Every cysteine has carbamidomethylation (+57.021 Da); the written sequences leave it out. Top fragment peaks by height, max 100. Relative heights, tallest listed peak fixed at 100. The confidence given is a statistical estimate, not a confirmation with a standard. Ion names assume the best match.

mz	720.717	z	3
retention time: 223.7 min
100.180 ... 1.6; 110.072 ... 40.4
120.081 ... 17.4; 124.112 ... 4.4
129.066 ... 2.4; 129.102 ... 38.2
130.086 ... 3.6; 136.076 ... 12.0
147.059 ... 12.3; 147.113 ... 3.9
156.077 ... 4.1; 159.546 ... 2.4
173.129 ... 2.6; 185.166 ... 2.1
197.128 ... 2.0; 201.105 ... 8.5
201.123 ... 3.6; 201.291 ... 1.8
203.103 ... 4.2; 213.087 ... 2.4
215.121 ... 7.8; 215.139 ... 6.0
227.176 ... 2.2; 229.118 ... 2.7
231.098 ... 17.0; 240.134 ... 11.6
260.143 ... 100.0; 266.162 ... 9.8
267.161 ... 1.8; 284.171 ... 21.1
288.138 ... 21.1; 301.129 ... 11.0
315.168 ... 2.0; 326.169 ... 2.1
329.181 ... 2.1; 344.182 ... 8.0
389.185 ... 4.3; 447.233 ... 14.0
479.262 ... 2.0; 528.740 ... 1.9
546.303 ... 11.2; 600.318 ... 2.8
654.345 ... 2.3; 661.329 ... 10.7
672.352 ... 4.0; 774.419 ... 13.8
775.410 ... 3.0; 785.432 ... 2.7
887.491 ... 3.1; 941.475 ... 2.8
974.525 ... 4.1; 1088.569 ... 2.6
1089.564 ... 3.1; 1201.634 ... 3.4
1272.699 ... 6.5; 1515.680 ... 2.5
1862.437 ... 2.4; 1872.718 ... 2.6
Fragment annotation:
147.11,y1
284.17,y2
447.23,y3
546.30,y4
661.33,y5
774.42,y6
887.49,y7
974.53,y8
1088.57,y9
1272.70,y11
288.14,b2
389.19,b3
129.10,y1-H2O
130.09,y1-NH3
266.16,y2-H2O
479.26,y8-NH3^2
941.48,b8-H2O
147.06,a1
260.14,a2
173.13,internal-SI-CO
197.13,internal-LT-H2O
201.12,internal-SI
203.10,internal-TE-CO
213.09,internal-TE-H2O
215.14,internal-LT
227.18,internal-II
229.12,internal-ID
231.10,internal-TE
301.13,internal-YH
315.17,internal-LNS
326.17,internal-LTE-H2O
329.18,internal-EKA
344.18,internal-LTE
110.07,Imm-H
136.08,Imm-Y
1089.56,y9 M+1
First choice: [Carbamyl]-MLTELEKALNSIIDVYHK
Assignment confidence: 99%
Molecular formula: C96H158N24O30S | Cleavages seen: 12 of 17 | Precursor neutral mass: 2159.129 Da

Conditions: Species sampled: Homo sapiens. Recorded for this sample: material: peripheral blood mononuclear cells; treatment: inflammatory stimulation; extract: cytoplasmic protein fraction; method: Q Exactive, shotgun LC-MS/MS. Proteins were subjected to digestion with trypsin. Spectra were acquired by HCD fragmentation.